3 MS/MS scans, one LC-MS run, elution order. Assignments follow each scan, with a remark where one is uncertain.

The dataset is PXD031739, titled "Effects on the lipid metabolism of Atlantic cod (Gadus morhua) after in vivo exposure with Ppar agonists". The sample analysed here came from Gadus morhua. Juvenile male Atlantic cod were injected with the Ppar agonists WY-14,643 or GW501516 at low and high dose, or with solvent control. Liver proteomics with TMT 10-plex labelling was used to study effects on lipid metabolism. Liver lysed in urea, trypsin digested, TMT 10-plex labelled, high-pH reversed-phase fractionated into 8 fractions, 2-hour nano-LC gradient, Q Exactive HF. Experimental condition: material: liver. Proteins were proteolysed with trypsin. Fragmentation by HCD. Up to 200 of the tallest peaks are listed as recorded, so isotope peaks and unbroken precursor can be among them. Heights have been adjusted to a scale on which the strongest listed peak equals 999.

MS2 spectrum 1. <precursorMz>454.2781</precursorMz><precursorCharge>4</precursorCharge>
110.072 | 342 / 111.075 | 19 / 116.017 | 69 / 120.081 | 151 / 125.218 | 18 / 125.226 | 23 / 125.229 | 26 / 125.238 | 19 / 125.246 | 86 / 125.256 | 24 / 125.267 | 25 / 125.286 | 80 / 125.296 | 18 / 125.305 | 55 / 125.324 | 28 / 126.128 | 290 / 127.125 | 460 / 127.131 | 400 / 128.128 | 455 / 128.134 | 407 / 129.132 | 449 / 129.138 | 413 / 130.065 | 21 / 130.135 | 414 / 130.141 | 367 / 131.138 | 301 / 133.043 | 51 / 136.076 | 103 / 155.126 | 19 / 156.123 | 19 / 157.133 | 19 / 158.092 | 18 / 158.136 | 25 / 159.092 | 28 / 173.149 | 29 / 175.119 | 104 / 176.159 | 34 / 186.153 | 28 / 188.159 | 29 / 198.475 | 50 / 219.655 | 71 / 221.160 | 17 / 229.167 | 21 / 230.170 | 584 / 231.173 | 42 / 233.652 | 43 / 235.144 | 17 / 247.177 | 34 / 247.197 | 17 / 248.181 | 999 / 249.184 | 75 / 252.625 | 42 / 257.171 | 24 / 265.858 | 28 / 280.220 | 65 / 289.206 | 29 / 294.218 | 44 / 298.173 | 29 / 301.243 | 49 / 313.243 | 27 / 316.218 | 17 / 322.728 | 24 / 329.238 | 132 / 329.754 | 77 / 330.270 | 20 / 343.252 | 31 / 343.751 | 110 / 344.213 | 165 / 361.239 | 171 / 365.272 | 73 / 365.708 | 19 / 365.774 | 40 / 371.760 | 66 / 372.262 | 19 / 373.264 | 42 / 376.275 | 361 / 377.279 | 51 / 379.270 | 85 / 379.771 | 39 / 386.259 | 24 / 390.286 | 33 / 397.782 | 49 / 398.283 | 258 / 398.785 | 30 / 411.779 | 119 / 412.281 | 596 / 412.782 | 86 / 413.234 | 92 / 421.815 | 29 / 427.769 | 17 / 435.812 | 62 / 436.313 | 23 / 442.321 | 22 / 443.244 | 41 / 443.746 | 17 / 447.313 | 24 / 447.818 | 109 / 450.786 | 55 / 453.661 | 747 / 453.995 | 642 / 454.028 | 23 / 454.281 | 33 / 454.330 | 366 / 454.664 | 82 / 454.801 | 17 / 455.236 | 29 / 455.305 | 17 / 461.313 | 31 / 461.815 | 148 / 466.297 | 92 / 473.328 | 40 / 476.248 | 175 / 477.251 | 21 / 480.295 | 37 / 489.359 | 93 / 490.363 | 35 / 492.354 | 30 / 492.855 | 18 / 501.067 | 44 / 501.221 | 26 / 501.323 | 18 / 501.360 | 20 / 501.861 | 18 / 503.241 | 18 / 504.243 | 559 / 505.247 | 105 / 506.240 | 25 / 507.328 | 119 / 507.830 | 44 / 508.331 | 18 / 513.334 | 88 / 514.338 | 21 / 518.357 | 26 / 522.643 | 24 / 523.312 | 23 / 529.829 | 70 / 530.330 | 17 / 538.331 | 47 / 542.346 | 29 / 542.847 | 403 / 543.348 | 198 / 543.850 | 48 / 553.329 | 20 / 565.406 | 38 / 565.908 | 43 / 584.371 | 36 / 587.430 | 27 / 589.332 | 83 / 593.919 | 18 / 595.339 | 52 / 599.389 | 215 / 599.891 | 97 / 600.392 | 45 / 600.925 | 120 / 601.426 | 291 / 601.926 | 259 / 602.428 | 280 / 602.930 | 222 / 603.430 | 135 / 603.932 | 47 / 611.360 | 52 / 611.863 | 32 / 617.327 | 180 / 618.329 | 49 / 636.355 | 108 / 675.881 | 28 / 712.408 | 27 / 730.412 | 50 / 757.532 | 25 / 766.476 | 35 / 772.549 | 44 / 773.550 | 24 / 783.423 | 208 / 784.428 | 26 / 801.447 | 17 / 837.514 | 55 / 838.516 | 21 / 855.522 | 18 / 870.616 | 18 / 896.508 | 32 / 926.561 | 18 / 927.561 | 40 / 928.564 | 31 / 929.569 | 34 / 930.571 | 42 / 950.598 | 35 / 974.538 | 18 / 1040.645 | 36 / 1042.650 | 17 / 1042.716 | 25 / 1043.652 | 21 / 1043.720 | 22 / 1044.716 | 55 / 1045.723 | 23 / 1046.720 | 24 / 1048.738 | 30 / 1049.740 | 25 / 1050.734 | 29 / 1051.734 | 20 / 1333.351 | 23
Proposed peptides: unidentified
Measured neutral mass: 1813.083 Da

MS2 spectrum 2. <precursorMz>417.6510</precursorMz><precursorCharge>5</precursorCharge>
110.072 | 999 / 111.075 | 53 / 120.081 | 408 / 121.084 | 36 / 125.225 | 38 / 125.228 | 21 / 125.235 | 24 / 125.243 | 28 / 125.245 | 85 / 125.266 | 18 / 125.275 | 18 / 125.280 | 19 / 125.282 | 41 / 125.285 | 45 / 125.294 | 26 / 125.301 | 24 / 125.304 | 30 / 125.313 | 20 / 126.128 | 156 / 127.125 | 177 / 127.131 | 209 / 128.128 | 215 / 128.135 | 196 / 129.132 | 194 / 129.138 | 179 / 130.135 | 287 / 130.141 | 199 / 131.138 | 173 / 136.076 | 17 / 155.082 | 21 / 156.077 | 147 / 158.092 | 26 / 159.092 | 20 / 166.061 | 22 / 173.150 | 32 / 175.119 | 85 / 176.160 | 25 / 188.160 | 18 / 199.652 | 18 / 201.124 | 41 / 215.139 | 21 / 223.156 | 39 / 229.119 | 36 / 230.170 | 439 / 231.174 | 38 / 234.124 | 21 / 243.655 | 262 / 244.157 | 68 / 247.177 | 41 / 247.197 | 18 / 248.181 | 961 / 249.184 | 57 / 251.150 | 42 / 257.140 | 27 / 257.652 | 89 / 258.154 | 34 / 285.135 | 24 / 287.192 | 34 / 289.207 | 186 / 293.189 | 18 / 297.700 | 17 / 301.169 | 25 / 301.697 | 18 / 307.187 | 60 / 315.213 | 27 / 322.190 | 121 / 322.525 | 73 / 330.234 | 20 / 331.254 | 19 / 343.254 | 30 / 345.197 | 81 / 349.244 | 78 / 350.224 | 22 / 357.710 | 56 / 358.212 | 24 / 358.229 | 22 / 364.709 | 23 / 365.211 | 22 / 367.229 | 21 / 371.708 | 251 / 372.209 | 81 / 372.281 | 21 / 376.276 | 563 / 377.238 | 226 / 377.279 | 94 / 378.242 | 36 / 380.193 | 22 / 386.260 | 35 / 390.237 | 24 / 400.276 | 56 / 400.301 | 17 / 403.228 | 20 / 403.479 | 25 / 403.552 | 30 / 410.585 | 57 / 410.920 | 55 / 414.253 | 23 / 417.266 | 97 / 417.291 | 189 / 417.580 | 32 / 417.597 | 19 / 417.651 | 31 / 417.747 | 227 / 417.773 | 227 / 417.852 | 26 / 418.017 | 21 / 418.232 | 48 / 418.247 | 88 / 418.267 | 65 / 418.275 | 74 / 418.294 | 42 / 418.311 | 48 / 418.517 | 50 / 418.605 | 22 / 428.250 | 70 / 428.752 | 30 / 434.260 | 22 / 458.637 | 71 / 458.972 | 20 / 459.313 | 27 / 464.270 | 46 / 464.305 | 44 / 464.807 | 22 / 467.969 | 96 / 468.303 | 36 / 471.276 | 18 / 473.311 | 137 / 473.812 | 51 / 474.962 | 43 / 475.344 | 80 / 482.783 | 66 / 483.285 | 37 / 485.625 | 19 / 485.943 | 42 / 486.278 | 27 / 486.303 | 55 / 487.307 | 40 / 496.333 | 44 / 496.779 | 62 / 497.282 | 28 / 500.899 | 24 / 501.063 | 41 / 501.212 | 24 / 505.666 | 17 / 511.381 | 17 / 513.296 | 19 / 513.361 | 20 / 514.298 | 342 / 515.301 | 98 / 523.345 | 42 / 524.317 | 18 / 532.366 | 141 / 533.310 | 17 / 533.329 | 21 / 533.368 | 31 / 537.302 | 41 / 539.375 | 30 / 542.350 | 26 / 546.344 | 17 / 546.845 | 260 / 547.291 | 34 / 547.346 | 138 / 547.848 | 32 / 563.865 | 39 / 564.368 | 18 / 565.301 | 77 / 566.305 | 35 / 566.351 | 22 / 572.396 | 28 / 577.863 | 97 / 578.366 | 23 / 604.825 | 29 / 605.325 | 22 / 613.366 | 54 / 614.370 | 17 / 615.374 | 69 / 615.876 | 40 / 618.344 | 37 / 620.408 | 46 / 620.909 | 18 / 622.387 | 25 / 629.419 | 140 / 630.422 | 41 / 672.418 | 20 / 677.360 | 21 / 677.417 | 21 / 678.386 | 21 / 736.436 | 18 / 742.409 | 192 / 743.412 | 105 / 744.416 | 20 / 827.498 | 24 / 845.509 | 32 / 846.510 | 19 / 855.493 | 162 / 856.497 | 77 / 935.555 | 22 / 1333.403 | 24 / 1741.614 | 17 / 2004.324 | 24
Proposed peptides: unassigned
Measured neutral mass: 2083.219 Da

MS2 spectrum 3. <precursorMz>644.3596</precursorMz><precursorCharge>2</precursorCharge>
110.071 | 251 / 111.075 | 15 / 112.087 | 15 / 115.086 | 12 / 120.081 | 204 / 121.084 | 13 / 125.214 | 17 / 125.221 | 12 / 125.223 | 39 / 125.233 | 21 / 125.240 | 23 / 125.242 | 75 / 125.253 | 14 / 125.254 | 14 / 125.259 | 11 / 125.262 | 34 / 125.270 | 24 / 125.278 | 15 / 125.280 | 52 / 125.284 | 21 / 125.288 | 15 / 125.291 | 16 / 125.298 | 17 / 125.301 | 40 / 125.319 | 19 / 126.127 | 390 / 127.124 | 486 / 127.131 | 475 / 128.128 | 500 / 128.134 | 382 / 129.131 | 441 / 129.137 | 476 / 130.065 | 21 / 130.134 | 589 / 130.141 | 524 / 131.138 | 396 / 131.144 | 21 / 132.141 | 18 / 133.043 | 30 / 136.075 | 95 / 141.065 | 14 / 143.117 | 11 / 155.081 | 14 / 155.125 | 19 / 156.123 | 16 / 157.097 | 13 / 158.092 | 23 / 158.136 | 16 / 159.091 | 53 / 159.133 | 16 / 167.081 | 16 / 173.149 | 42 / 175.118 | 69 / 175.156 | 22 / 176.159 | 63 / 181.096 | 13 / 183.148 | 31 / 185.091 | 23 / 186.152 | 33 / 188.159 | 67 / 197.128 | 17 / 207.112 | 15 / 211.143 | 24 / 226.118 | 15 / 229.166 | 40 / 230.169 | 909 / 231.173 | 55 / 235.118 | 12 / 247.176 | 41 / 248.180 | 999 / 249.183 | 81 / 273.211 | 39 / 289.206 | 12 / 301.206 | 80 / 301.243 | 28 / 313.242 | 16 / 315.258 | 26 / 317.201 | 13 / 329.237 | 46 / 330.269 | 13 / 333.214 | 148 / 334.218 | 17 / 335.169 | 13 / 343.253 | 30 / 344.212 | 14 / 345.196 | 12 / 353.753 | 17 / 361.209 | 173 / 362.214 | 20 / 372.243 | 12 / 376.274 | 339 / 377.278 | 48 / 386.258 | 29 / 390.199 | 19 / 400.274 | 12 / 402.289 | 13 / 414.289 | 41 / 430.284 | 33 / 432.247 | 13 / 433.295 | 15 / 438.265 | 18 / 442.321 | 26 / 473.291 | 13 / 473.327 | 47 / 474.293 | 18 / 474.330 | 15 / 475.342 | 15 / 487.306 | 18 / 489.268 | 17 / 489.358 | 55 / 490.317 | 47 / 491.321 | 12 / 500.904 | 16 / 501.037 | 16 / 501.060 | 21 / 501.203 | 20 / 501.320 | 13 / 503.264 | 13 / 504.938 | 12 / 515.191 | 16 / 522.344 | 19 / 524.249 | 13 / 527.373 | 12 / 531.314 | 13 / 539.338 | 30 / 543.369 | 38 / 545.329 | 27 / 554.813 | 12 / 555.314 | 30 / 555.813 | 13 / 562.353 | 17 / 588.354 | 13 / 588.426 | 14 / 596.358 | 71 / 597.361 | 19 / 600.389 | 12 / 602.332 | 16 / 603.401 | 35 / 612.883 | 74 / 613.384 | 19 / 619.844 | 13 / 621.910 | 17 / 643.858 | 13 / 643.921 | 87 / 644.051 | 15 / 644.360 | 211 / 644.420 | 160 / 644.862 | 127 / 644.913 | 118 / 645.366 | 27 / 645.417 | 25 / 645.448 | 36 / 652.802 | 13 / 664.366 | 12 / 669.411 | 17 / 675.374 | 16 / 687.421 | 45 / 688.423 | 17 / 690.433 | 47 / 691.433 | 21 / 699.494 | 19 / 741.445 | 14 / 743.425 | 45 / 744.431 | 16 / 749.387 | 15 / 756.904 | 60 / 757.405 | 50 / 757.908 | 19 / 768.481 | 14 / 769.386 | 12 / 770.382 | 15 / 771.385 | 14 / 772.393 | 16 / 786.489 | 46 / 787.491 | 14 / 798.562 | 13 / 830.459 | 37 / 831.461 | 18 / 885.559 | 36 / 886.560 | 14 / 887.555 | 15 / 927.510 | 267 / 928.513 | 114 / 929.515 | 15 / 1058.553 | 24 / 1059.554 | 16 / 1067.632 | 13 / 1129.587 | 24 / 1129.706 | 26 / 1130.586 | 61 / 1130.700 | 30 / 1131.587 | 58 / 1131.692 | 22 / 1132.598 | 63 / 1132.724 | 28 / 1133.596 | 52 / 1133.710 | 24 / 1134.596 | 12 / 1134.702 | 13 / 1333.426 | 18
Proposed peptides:
1) (tmt)-MPSFGYK(tmt) (0.90)
Calculated mass: 1286.7099 Da
Precursor mass error: -4.1 ppm
Cleavages seen: 6 of 6
Species: Gadus morhua
Measured neutral mass: 1286.705 Da
Order not shown by the fragments: none
Labelled peaks: 120.081 is imm F | 121.084 is imm F iso1 | 126.127 is reporter | 127.124 is reporter | 127.131 is reporter | 128.128 is reporter | 128.134 is reporter | 129.131 is reporter | 129.137 is reporter | 130.134 is reporter | 130.141 is reporter | 131.138 is reporter | 131.144 is reporter | 132.141 is reporter iso1 | 136.075 is imm Y | 230.169 is cleaved tag | 231.173 is cleaved tag iso1 | 333.214 is a1 | 334.218 is a1 iso1 | 361.209 is b1 | 362.214 is b1 iso1 | 376.274 is y1 | 377.278 is y1 iso1 | 539.338 is y2 | 596.358 is y3 | 597.361 is y3 iso1 | 644.360 is prec(2+) | 644.862 is prec(2+) iso1 | 645.366 is prec(2+) iso2 | 743.425 is y4 | 744.431 is y4 iso1 | 749.387 is b5 | 830.459 is y5 | 831.461 is y5 iso1 | 927.510 is y6 | 928.513 is y6 iso1 | 929.515 is y6 iso2